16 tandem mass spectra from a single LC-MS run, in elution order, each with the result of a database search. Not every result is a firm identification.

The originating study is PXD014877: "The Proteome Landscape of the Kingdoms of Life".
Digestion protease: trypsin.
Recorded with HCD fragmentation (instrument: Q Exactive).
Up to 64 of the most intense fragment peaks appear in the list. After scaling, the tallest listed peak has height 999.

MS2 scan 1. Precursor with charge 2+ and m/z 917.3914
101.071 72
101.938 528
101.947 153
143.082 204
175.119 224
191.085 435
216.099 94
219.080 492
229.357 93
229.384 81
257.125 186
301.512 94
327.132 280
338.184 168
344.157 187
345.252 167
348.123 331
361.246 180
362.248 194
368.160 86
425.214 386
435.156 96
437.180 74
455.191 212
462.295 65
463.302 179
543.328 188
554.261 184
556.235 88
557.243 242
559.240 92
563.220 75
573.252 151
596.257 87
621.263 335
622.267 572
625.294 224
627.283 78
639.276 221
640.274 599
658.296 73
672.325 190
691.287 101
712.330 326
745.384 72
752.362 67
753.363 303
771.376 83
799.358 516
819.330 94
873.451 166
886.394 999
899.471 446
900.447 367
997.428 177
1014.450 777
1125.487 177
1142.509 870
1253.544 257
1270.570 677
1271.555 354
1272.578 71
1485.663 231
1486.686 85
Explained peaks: y1 +R = 175.119 | y2 +Y = 338.184 | y3 +S = 425.214 | y4 +E = 554.261 | y5 +A = 625.294 | y6 +S = 712.330 | y7 +S = 799.358 | y8 +S = 886.394 | y9 +Q = 1014.450 | y10 +Q = 1142.509 | y11 +Q = 1270.570 | y13 +SQ = 1485.663 | b2 +SM = 219.080 | b3 +E = 348.123 | b4 +S = 435.156 | b5 +Q = 563.220 | b7 +QQ = 819.330 | y9-NH3 = 997.428 | y10-NH3 = 1125.487 | y11-NH3 = 1253.544 | y11-NH3 2+ = 627.283 | a2 = 191.085 | int(SQ) = 216.099 | int(QQ) = 257.125 | int(SQQ) = 344.157 | imm Q = 101.071
Putative peptide: SMESQQQQSSSAESYR selected as M+1
ID confidence: firm
Not ruled out: n/a

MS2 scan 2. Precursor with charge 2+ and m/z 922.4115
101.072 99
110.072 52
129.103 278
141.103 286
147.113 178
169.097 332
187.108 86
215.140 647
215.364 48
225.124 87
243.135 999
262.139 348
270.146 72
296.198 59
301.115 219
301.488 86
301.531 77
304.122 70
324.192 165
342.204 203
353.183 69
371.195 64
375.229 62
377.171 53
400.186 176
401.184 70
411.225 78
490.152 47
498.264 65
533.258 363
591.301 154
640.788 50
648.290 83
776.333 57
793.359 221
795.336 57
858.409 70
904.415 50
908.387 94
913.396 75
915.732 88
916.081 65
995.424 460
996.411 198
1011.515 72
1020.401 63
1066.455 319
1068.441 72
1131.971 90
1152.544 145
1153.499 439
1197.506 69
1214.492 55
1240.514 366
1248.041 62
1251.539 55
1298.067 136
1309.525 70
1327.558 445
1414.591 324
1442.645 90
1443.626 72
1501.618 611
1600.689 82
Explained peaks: y1 +K = 147.113 | y2 +D = 262.139 | y3 +I = 375.229 | y5 +SE = 591.301 | y7 +SD = 793.359 | y8 +D = 908.387 | y9 +S = 995.424 | y10 +A = 1066.455 | y11 +S = 1153.499 | y12 +S = 1240.514 | y13 +S = 1327.558 | y14 +S = 1414.591 | y15 +S = 1501.618 | y16 +V = 1600.689 | b2 +EL = 243.135 | b3 +V = 342.204 | y1-H2O = 129.103 | y7-NH3 = 776.333 | b2-H2O = 225.124 | b3-H2O = 324.192 | b4-H2O = 411.225 | b5-H2O = 498.264 | a2 = 215.140 | precursor-NH3 2+ = 913.396 | int(VS-H2O) = 169.097 | int(VS) = 187.108
Putative peptide: ELVSSSSSASDSDSEIDK selected as M+1
ID confidence: firm
Not ruled out: n/a

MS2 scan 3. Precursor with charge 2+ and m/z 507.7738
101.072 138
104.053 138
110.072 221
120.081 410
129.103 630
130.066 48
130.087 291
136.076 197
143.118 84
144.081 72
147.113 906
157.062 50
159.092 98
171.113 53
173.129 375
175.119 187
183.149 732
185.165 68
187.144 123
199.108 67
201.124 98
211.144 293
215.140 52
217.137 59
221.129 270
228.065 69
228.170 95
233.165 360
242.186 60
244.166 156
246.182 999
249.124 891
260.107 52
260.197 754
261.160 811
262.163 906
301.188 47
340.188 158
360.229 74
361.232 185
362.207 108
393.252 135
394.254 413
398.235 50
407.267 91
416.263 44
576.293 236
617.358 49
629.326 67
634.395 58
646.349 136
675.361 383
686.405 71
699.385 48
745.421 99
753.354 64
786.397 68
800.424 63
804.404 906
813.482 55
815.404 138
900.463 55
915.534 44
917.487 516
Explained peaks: y1 +R = 175.119 | y3 +LQ = 416.263 | y4 +C(+57.02) = 576.293 | y5 +V = 675.361 | y6 +E = 804.404 | y7 +L = 917.487 | b2 +PL = 211.144 | b3 +E = 340.188 | y6-H2O = 786.397 | y7-NH3 = 900.463 | a2 = 183.149 | imm Q = 101.072
Putative peptide: PLEVC(+57.02)LQR
ID confidence: firm
Not ruled out: n/a

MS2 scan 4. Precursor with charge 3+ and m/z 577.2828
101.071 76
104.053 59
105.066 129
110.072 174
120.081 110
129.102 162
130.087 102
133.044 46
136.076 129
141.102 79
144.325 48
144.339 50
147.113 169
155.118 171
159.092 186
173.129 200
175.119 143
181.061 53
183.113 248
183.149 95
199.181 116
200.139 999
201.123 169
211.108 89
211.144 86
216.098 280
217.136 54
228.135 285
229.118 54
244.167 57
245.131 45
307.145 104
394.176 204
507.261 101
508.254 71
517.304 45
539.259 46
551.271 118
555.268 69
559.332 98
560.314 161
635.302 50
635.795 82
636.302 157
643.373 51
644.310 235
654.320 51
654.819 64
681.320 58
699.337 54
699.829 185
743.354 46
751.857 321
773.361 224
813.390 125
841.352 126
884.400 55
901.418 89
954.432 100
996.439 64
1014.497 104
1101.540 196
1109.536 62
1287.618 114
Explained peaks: y1 +K = 147.113 | y2 +C(+57.02) = 307.145 | y3 +S = 394.176 | y4 +I = 507.261 | y5 +E = 636.302 | y6 +H = 773.361 | y7 +Q = 901.418 | y8 +L = 1014.497 | y9 +S = 1101.540 | y9 2+ = 551.271 | y10 +W = 1287.618 | y10 2+ = 644.310 | y12 2+ +SQ = 751.857 | b2 +NL = 228.135 | y1-H2O = 129.102 | y1-NH3 = 130.087 | y4-H2O 2+ = 245.131 | y7-NH3 = 884.400 | y10-H2O 2+ = 635.302 | y10-NH3 2+ = 635.795 | y11-H2O 2+ = 699.337 | y11-NH3 2+ = 699.829 | b2-NH3 = 211.108 | b9-NH3 2+ = 539.259 | a2 = 200.139 | int(LS-CO) = 173.129 | int(LS-H2O) = 183.113 | int(LS) = 201.123 | int(SQ) = 216.098 | int(LQHE) = 508.254 | imm Q = 101.071 | imm H = 110.072 | imm C(cam) = 133.044 | imm W = 159.092
Putative peptide: NLSQWSLQHEISC(+57.02)K
ID confidence: firm
Not ruled out: n/a

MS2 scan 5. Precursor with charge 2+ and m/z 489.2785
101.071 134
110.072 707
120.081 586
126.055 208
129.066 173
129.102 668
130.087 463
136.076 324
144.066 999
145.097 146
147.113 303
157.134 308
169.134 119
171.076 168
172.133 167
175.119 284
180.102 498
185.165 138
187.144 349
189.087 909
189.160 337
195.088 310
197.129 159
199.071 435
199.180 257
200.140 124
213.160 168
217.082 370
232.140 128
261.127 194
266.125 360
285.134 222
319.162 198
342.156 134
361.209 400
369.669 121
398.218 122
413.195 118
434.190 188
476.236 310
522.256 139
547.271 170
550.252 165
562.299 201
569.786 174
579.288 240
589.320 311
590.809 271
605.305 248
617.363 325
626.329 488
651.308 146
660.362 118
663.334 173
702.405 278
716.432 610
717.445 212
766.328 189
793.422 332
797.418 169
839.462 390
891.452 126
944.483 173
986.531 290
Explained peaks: y1 +R = 175.119 | y5 = 617.363 | y6 +V = 716.432 | b2 +IM(+15.99) = 261.127 | b2-CH4SO = 197.129
Putative peptide: IM(+15.99)VLESLR selected as M+1
ID confidence: speculative
Not ruled out: n/a

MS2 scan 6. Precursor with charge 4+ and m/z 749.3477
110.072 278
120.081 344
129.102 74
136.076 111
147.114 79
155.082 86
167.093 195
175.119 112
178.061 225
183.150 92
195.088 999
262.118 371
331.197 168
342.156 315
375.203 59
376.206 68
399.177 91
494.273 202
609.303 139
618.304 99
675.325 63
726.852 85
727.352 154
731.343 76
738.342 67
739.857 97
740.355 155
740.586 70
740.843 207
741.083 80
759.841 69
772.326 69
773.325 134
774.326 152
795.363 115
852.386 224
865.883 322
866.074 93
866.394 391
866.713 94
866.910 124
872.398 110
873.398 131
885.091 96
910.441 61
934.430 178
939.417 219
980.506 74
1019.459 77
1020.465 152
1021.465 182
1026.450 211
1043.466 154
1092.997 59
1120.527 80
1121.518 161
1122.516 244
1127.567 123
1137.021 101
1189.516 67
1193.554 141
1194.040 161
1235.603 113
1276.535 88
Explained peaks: y1 +R = 175.119 | y4 +GYV = 494.273 | y6 +ED = 738.342 | y7 +G = 795.363 | y8 +G = 852.386 | y9 +S = 939.417 | y10 +S = 1026.450 | y11 +Y = 1189.516 | y12 +S = 1276.535 | y13 2+ +K(+57.02) = 731.343 | y14 2+ +G = 759.841 | y16 2+ +PD = 865.883 | y19 2+ +AFH = 1043.466 | y20 2+ +V = 1092.997 | y24 3+ = 866.074 | y25 3+ +G = 885.091 | b2 +GH = 195.088 | b3 +F = 342.156 | b4 +G = 399.177 | b10 = 980.506 | b11 +F = 1127.567 | b23 2+ = 1193.554 | a2 = 167.093 | int(GP) = 155.082 | imm H = 110.072 | imm F = 120.081 | imm Y = 136.076
Putative peptide: GHFGPINSVAFHPDGK(+57.02)SYSSGGEDGYVR
ID confidence: good
Not ruled out: n/a

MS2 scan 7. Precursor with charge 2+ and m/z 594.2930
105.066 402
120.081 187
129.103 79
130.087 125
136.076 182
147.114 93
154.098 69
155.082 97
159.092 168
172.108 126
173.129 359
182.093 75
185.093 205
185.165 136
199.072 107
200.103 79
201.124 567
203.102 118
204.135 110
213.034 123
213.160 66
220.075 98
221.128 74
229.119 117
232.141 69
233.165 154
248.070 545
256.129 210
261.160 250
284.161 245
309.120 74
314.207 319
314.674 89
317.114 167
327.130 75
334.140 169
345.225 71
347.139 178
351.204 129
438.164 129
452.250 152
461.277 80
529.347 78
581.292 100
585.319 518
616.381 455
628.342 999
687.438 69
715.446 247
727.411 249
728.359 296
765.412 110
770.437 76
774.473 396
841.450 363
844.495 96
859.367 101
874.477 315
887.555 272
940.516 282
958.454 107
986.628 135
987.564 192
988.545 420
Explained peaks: y1 +K = 147.114 | y2 +G = 204.135 | y3 +F = 351.204 | y4 +T = 452.250 | y5 +E = 581.292 | y6 +F = 728.359 | y7 +L = 841.450 | y8 +V = 940.516 | b2 +SC(+57.02) = 248.070 | b3 +V = 347.139 | y1-H2O = 129.103 | y1-NH3 = 130.087 | a2 = 220.075 | imm F = 120.081
Putative peptide: SC(+57.02)VLFETFGK
ID confidence: firm
Not ruled out: n/a

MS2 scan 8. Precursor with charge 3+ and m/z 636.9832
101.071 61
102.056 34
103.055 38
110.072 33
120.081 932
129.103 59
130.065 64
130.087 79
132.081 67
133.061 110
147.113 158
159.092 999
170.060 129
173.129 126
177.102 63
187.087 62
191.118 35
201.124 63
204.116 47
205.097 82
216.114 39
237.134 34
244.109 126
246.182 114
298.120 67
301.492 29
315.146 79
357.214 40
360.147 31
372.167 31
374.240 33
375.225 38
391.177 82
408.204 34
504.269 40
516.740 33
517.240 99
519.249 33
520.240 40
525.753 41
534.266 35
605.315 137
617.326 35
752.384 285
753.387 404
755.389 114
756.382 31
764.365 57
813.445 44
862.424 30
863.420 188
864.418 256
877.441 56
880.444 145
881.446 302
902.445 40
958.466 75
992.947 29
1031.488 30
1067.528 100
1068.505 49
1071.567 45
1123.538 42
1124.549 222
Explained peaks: y1 +K = 147.113 | y4 +GGL = 374.240 | y6 +QD = 617.326 | y7 +M(+15.99) = 764.365 | y8 +L = 877.441 | b2 +VH = 237.134 | b7 = 755.389 | b8 +F = 902.445 | b9 +E = 1031.488 | y1-H2O = 129.103 | y1-NH3 = 130.087 | y4-NH3 = 357.214 | y8-CH4SO = 813.445 | imm Q = 101.071 | imm E = 102.056 | imm H = 110.072 | imm F = 120.081
Putative peptide: VHNVSFAFELM(+15.99)QDGGLK selected as M+1
ID confidence: good
Not ruled out: n/a

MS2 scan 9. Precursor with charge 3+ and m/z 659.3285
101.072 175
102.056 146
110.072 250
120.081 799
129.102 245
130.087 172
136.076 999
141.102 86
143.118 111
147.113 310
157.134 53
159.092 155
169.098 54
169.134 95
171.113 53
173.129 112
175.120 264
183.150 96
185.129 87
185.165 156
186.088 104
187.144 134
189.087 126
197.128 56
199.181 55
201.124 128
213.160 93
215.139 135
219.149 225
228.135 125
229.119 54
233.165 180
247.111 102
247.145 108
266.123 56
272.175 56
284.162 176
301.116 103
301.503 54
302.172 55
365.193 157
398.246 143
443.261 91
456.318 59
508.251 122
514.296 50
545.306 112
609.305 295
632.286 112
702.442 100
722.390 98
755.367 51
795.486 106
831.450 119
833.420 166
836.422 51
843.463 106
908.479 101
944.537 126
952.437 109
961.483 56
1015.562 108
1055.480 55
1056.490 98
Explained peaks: y1 +R = 175.120 | y4 +SM(+15.99)V = 508.251 | y5 +T = 609.305 | y6 +L = 722.390 | y7 +N = 836.422 | b2 +QH = 266.123 | b3 +V = 365.193 | b7 = 833.420 | y5-CH4SO = 545.306 | y9-NH3 = 961.483 | a1 = 101.072 | int(LTS-H2O) = 284.162 | int(LTS) = 302.172 | imm E = 102.056 | imm H = 110.072 | imm Y = 136.076
Putative peptide: QHVPLEEYAANLTSM(+15.99)VR selected as M+2
ID confidence: fair
Not ruled out: QHVPLEEYAAN(+0.98)LTSM(+15.99)VR selected as M+1, speculative
Either deamidation, or the instrument picked a heavier isotope.

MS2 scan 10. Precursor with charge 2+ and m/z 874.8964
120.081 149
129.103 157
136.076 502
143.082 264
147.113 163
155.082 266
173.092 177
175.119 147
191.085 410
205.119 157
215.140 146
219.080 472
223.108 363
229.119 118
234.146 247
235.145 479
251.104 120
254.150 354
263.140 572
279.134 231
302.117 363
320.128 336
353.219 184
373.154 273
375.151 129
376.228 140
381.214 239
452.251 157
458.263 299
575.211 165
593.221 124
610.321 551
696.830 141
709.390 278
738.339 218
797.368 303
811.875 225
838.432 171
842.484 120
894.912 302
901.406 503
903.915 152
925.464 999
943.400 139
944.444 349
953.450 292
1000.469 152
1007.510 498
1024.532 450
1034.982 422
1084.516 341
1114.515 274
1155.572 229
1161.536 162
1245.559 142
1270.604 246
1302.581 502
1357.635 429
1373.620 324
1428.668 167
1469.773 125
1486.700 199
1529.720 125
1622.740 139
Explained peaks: y1 +K = 147.113 | y2 +S = 234.146 | y3 +F = 381.214 | y4 +A = 452.251 | y6 +GT = 610.321 | y7 +V = 709.390 | y8 +E = 838.432 | y9 +S = 925.464 | y10 +V = 1024.532 | y11 +M = 1155.572 | y12 +D = 1270.604 | y13 +S = 1357.635 | y14 +A = 1428.668 | y15 +T = 1529.720 | b2 +SM = 219.080 | b3 +T = 320.128 | b6 +ASD = 593.221 | y1-H2O = 129.103 | y10-NH3 = 1007.510 | b3-H2O = 302.117 | b4-H2O = 373.154 | b6-H2O = 575.211 | a2 = 191.085 | int(TA-H2O) = 155.082 | int(TA) = 173.092 | int(EV) = 229.119 | int(TASD) = 375.151 | imm F = 120.081
Putative peptide: SMTASDMVSEVGTAFSK selected as M+1
ID confidence: firm
Not ruled out: n/a

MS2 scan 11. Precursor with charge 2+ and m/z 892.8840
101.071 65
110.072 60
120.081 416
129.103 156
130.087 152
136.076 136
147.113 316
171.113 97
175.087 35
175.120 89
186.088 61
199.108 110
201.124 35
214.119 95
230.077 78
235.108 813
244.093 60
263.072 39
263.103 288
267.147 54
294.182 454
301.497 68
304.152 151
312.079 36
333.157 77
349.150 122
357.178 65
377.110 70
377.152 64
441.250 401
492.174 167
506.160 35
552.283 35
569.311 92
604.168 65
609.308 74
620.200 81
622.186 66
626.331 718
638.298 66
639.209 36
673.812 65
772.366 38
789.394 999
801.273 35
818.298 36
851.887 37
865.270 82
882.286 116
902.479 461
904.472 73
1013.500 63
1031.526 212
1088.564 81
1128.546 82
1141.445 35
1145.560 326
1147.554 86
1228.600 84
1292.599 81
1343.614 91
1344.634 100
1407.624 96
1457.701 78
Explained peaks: y1 +K = 147.113 | y2 +F = 294.182 | y3 +F = 441.250 | y4 +Q = 569.311 | y5 +G = 626.331 | y6 +Y = 789.394 | y7 +I = 902.479 | y8 +E = 1031.526 | y9 +N = 1145.560 | y10 +M(+15.99) = 1292.599 | y11 +D = 1407.624 | b2 +DF = 263.103 | b4 +ND = 492.174 | b5 +M(+15.99) = 639.209 | b7 +NE = 882.286 | y1-H2O = 129.103 | y1-NH3 = 130.087 | y4-NH3 = 552.283 | y5-NH3 = 609.308 | y6-NH3 = 772.366 | y8-H2O = 1013.500 | y9-NH3 = 1128.546 | y10-CH4SO = 1228.600 | b5-NH3 = 622.186 | b7-CH4SO = 818.298 | b7-NH3 = 865.270 | a2 = 235.108 | a3 = 349.150 | int(GQ) = 186.088 | int(ND) = 230.077 | int(NE) = 244.093 | int(DM(+15.99)) = 263.072 | int(GQF) = 333.157 | int(NEI) = 357.178 | int(NDM(+15.99)) = 377.110 | int(DM(+15.99)NE) = 506.160 | imm Q = 101.071 | imm F = 120.081 | imm Y = 136.076
Putative peptide: DFNDM(+15.99)NEIYGQFFK selected as M+1
ID confidence: firm
Not ruled out: n/a

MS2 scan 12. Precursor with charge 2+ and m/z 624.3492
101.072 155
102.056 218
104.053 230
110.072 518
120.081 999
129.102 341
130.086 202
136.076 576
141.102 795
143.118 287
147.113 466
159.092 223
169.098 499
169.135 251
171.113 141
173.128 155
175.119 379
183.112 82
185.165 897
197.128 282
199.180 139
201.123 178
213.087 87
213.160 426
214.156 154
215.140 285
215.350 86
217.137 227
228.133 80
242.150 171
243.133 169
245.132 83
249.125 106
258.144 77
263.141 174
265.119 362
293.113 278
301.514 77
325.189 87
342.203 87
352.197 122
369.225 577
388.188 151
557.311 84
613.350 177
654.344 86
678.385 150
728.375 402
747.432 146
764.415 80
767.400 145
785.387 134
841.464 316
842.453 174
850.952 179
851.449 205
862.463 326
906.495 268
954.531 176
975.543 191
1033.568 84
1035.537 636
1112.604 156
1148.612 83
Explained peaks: y1 +K = 147.113 | y5 = 678.385 | y7 +EV = 906.495 | y8 +E = 1035.537 | y9 +L = 1148.612 | b2 +VL = 213.160 | b3 +E = 342.203 | y1-H2O = 129.102 | y1-NH3 = 130.086 | a2 = 185.165 | imm E = 102.056 | imm W = 159.092
Putative peptide: VLEEVDW(+3.99)LIK
ID confidence: good
Not ruled out: n/a

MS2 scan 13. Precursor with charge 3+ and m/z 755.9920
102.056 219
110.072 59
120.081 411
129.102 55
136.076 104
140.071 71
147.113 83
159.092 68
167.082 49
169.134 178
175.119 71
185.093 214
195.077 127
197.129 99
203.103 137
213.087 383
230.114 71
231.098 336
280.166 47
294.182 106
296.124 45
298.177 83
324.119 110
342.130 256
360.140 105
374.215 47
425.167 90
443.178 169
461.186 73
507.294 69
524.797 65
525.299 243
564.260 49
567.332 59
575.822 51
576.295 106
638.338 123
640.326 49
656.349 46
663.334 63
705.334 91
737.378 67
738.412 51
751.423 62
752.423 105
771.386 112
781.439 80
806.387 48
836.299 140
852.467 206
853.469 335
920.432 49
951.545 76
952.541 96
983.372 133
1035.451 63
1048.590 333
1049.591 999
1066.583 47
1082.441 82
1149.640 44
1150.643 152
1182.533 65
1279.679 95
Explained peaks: y1 +R = 175.119 | y3 +AQ = 374.215 | y5 +AM = 576.295 | y6 +E = 705.334 | y7 +T = 806.387 | y8 +N = 920.432 | y9 +D = 1035.451 | y10 +F = 1182.533 | b6 = 836.299 | b7 +F = 983.372 | b8 +V = 1082.441 | imm E = 102.056 | imm H = 110.072 | imm F = 120.081
Putative peptide: HFEC(+57.02)FDFVFDNTEAMAQR selected as M+2
ID confidence: firm
Not ruled out: n/a

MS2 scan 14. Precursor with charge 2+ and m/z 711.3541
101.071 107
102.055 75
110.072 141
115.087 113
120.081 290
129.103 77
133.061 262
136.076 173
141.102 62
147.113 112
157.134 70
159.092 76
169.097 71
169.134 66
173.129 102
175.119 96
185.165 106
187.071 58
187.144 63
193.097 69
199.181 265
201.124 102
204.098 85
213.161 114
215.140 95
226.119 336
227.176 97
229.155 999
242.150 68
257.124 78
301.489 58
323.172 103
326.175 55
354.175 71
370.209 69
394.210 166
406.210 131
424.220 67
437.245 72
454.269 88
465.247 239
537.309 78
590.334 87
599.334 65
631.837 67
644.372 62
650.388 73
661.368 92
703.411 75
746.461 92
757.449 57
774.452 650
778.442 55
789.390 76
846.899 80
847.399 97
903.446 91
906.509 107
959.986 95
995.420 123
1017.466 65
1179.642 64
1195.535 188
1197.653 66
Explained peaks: y1 +K = 147.113 | y8 = 995.420 | y10 +SL = 1195.535 | b2 +LL = 227.176 | y1-H2O = 129.103 | a2 = 199.181 | imm E = 102.055
Putative peptide: LLSLDC(+57.02)IEEAMK
ID confidence: tentative
Not ruled out: n/a

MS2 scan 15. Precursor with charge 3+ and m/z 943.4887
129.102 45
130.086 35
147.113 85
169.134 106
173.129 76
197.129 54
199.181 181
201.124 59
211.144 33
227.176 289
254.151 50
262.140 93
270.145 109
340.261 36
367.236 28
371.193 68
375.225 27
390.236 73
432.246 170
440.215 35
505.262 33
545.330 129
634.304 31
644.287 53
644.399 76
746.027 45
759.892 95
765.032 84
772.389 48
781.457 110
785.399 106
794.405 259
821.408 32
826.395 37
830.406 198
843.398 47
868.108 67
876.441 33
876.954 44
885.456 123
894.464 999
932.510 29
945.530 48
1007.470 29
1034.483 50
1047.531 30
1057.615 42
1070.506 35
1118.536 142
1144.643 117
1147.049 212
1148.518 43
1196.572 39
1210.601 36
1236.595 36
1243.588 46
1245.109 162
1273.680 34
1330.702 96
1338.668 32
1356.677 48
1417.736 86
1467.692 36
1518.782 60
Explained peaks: y1 +K = 147.113 | y4 +GSV = 390.236 | y5 +D = 505.262 | y6 +E = 634.304 | y8 +K(+57.02)L = 932.510 | y9 +D = 1047.531 | y10 +Y = 1210.601 | y11 +Q = 1338.668 | y12 +E = 1467.692 | y18 2+ = 1034.483 | y20 2+ +PA = 1118.536 | y21 2+ +G = 1147.049 | y22 2+ +V = 1196.572 | y23 2+ +P = 1245.109 | y23 3+ = 830.406 | b2 +LI = 227.176 | b3 +L = 340.261 | y1-H2O = 129.102 | y1-NH3 = 130.086 | y23-NH3 2+ = 1236.595 | a2 = 199.181 | int(PVG) = 254.151 | int(LPVG) = 367.236 | int(LEQ) = 371.193
Putative peptide: LILPVGPAGGNQMLEQYDK(+57.02)LEDGSVK
ID confidence: fair
Not ruled out: n/a

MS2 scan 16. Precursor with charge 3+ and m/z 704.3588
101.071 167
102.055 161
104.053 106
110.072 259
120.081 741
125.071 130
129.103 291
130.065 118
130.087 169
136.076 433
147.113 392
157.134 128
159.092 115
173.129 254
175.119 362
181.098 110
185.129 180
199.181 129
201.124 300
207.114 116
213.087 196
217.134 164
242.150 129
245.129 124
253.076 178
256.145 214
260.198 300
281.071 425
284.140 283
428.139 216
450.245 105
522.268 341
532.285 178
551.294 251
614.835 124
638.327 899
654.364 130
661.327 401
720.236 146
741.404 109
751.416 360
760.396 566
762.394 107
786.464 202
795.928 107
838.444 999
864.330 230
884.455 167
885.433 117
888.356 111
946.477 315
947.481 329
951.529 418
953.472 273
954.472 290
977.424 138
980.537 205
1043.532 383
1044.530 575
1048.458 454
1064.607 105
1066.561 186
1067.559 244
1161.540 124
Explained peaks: y1 +R = 175.119 | y4 +QQT = 532.285 | y5 +E = 661.327 | y6 +V = 760.396 | y7 +W = 946.477 | y8 +P = 1043.532 | y8 2+ = 522.268 | y15 2+ = 884.455 | b2 +FP = 245.129 | b6 = 654.364 | b8 +SP = 838.444 | b9 +D = 953.472 | b10 +I = 1066.561 | a2 = 217.134 | imm Q = 101.071 | imm E = 102.055 | imm F = 120.081 | imm W = 159.092 | y7 isotope = 947.481 | b9 isotope = 954.472 | y8 isotope = 1044.530 | b10 isotope = 1067.559
Putative peptide: FPPALQSPDIPWVEQQTR selected as M+2
ID confidence: good
Not ruled out: n/a